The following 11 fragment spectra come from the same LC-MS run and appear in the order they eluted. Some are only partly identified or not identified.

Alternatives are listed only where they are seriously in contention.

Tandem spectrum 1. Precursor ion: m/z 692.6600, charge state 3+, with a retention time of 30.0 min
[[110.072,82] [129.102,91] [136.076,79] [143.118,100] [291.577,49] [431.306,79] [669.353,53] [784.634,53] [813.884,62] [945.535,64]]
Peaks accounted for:
- 431.306: y(3)
- 945.535: y(8)
- 669.353: y(11)^2+
- 813.884: y(13)^2+
- 129.102: y(1)-H2O
- 143.118: a(2)
- 136.076: Y immonium
Likeliest peptide: VADYC(+57.02)EDNYVQATDKRK selected as M+1, probability 0.85

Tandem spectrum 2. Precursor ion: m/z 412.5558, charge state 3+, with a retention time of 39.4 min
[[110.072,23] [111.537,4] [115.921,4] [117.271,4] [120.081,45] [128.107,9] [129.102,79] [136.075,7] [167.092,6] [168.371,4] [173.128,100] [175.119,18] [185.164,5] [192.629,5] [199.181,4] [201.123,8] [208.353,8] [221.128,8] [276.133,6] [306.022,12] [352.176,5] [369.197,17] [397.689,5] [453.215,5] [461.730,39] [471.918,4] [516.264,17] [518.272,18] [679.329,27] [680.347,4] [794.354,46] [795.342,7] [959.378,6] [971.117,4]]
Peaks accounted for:
- 175.119: y(1)
- 369.197: y(2)
- 516.264: y(3)
- 679.329: y(4)
- 794.354: y(5)
- 461.730: y(6)^2+
- 518.272: y(7)^2+
- 201.123: b(2)
- 352.176: y(2)-NH3
- 453.215: y(6)-NH3^2+
- 173.128: a(2)
- 110.072: H immonium
- 120.081: F immonium
- 136.075: Y immonium
Likeliest peptide: SIIKDYFH(+57.02)R, probability 0.90

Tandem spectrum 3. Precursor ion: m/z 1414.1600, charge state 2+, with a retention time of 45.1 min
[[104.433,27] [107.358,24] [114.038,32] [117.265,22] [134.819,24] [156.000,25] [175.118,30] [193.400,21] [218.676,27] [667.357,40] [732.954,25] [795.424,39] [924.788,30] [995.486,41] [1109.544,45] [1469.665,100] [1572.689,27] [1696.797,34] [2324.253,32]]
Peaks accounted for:
- 175.118: y(1)
- 667.357: y(5)
- 795.424: y(6)
- 995.486: y(8)
- 1109.544: y(9)
- 1469.665: y(12)
- 1696.797: y(14)
Likeliest peptide: LAEAMDSGQNLQVSC(+57.02)LNAEQNQHLR selected as M+1, probability 0.45 or LAEAMDSGQN(+0.98)LQVSC(+57.02)LNAEQNQHLR, probability 0.25 or LAEAMDSGQ(+0.98)NLQVSC(+57.02)LNAEQNQHLR, probability 0.15
Either deamidation, or the instrument picked a heavier isotope.

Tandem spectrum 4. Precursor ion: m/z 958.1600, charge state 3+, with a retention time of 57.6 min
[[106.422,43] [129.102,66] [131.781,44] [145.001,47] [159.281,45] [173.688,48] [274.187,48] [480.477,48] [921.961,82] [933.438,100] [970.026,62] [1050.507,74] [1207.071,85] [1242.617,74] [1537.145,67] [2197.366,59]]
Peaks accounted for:
- 970.026: y(17)^2+
- 933.438: b(9)
- 921.961: b(17)^2+
- 1050.507: b(19)^2+
- 1207.071: b(22)^2+
- 1242.617: b(23)^2+
- 129.102: y(1)-H2O
Likeliest peptide: LAYGAGREDVRPEEIADQELAEALQK selected as M+1, probability 0.60

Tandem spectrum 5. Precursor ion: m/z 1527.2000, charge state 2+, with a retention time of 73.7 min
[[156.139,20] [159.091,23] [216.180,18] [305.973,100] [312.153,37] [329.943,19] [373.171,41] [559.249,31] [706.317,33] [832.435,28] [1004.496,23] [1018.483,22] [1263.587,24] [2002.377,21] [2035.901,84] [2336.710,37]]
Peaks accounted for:
- 832.435: y(9)
- 1004.496: y(11)
- 1263.587: y(14)
- 373.171: b(4)
- 559.249: b(5)
- 706.317: b(6)
- 312.153: int PVD
- 159.091: W immonium
Likeliest peptide: DSGLWFPVDPGADASLC(+57.02)GMAATGASGTNAVR selected as M+2, probability 0.60

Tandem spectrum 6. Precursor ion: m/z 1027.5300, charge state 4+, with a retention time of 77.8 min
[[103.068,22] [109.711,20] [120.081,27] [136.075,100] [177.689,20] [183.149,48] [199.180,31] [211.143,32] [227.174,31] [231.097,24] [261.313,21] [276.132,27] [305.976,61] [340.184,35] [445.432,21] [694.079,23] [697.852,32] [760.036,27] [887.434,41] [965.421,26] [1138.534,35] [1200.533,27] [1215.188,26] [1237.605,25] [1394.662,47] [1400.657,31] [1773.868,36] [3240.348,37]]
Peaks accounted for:
- 1138.534: y(10)
- 1237.605: y(11)
- 1400.657: y(12)
- 1773.868: y(15)
- 887.434: y(15)^2+
- 227.174: b(2)
- 199.180: a(2)
- 340.184: int PLE
- 120.081: F immonium
- 136.075: Y immonium
Likeliest peptide: LLPLELEKTAIQNYTVTEFQPLYYVAESFNDAKEK selected as M+2, probability 0.30 or LLPLELEKTAIQN(+0.98)YTVTEFQPLYYVAESFNDAKEK selected as M+1, probability 0.20 or LLPLELEKTAIQ(+0.98)NYTVTEFQPLYYVAESFNDAKEK selected as M+1, probability 0.05
Either deamidation, or the instrument picked a heavier isotope.

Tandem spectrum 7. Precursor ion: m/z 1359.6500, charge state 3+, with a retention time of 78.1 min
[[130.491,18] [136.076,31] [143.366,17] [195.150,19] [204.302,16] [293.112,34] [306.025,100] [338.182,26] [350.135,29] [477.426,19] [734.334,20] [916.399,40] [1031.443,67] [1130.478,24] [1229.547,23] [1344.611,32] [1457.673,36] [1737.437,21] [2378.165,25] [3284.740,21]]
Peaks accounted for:
- 338.182: y(2)
- 916.399: y(7)
- 1031.443: y(8)
- 1130.478: y(9)
- 1229.547: y(10)
- 1344.611: y(11)
- 1457.673: y(12)
- 350.135: b(3)
- 734.334: b(7)
- 293.112: int EY
- 136.076: Y immonium
Likeliest peptide: GEYEAALTIYDTHILPSLQANDAMLDVVDSC(+57.02)SMLYR selected as M+2, probability 0.80 or GEYEAALTIYDTHILPSLQAN(+0.98)DAMLDVVDSC(+57.02)SMLYR selected as M+1, probability 0.10
Either deamidation, or the instrument picked a heavier isotope.

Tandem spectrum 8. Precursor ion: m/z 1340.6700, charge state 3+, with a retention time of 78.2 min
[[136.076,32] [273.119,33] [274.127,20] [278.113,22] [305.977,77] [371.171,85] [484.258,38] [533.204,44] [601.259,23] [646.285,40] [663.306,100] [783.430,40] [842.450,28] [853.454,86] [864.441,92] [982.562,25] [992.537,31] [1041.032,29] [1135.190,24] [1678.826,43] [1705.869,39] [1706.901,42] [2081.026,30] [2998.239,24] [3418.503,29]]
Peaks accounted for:
- 864.441: y(8)
- 992.537: y(9)
- 1705.869: y(15)
- 853.454: y(15)^2+
- 2081.026: y(18)
- 1041.032: y(18)^2+
- 273.119: b(3)
- 663.306: b(6)
- 533.204: b(5)-NH3
- 646.285: b(6)-NH3
- 278.113: int YN
- 371.171: int PIC(+57.02)
- 484.258: int IPIC(+57.02)
- 136.076: Y immonium
Likeliest peptide: GNTYNIPIC(+57.02)LWLLDTYPYN(+0.98)PPIC(+57.02)FVKPTSSMTIK selected as M+2, probability 0.60

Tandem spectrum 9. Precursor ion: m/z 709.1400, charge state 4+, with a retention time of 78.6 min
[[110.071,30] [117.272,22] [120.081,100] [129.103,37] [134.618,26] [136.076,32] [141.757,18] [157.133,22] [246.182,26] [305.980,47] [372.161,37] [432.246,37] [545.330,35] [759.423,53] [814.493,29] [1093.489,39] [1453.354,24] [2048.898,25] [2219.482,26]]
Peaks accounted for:
- 246.182: y(2)
- 432.246: y(4)
- 545.330: y(5)
- 759.423: y(7)
- 372.161: b(3)
- 1093.489: b(10)
- 129.103: y(1)-H2O
- 110.071: H immonium
- 120.081: F immonium
- 136.076: Y immonium
Likeliest peptide: YAHMVN(+0.98)GFTALALTKLDILDVLGEVK selected as M+1, probability 0.50 or YAHMVNGFTALALTKLDILDVLGEVK selected as M+2, probability 0.05
Either deamidation, or the instrument picked a heavier isotope.

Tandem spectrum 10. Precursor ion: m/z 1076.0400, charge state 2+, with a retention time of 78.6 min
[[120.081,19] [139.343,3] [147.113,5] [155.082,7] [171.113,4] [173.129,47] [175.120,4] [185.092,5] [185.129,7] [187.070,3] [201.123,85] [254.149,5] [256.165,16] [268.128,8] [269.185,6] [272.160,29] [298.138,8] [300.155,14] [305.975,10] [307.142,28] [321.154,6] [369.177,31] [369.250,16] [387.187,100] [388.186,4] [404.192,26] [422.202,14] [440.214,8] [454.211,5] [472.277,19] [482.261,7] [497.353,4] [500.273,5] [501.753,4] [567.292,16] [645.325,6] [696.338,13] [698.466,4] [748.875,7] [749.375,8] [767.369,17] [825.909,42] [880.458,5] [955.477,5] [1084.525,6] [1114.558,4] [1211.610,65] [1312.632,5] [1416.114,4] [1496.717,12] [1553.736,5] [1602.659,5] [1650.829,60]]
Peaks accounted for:
- 147.113: y(1)
- 307.142: y(2)
- 454.211: y(3)
- 567.292: y(4)
- 696.338: y(5)
- 767.369: y(6)
- 880.458: y(7)
- 1114.558: y(9)
- 1211.610: y(10)
- 748.875: y(13)^2+
- 1650.829: y(15)
- 825.909: y(15)^2+
- 201.123: b(2)
- 272.160: b(3)
- 387.187: b(4)
- 500.273: b(5)
- 254.149: b(3)-H2O
- 369.177: b(4)-H2O
- 482.261: b(5)-H2O
- 173.129: a(2)
- 472.277: a(5)
- 155.082: int PG
- 185.092: int PS
- 185.129: int LA
- 187.070: int AD
- 300.155: int LAD
- 440.214: int PGPST
- 645.325: int PSFLAE
- 120.081: F immonium
- 749.375: y(13)^2+ isotope
Likeliest peptide: SLADIPGPSTPSFLAELFC(+57.02)K selected as M+1, probability 0.99

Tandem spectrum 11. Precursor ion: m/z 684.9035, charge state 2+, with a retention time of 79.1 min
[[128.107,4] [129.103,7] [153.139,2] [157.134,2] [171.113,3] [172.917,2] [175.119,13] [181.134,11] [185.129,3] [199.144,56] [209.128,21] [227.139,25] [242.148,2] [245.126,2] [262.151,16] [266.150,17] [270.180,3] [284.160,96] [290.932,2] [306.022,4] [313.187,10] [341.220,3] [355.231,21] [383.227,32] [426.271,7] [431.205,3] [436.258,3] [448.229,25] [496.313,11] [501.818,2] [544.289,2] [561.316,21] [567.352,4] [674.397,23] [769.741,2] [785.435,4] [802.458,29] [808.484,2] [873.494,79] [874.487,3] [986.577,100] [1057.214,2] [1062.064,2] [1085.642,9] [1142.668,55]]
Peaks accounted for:
- 175.119: y(1)
- 262.151: y(2)
- 448.229: y(3)
- 561.316: y(4)
- 674.397: y(5)
- 802.458: y(6)
- 873.494: y(7)
- 986.577: y(8)
- 1085.642: y(9)
- 1142.668: y(10)
- 227.139: b(2)
- 284.160: b(3)
- 383.227: b(4)
- 496.313: b(5)
- 567.352: b(6)
- 808.484: b(8)
- 245.126: y(2)-NH3
- 431.205: y(3)-NH3
- 544.289: y(4)-NH3
- 785.435: y(6)-NH3
- 209.128: b(2)-H2O
- 266.150: b(3)-H2O
- 199.144: a(2)
- 355.231: a(4)
- 157.134: int LA-CO
- 171.113: int LG
- 185.129: int LA
- 242.148: int QL
- 270.180: int LGV
- 313.187: int LAQ
- 341.220: int GVLA
- 426.271: int LAQL
Likeliest peptide: (+42.01)-ALGVLAQLIWSR, probability 0.85

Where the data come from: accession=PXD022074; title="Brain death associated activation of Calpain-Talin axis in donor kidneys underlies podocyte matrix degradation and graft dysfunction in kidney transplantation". Sample species: Homo sapiens. Biopsies homogenised in RIPA with inhibitors; pools of five per outcome separated by SDS-PAGE, lanes cut into horizontal slices, in-gel reduction, alkylation and trypsin digestion; nano-UHPLC-MS/MS on Q Exactive HF, label-free. Sample conditions: run type: fraction series; material: kidney cortex biopsy, pooled; fraction: gel slice 14. Digestion was done with trypsin. Mass spectrometer used: Q Exactive HF.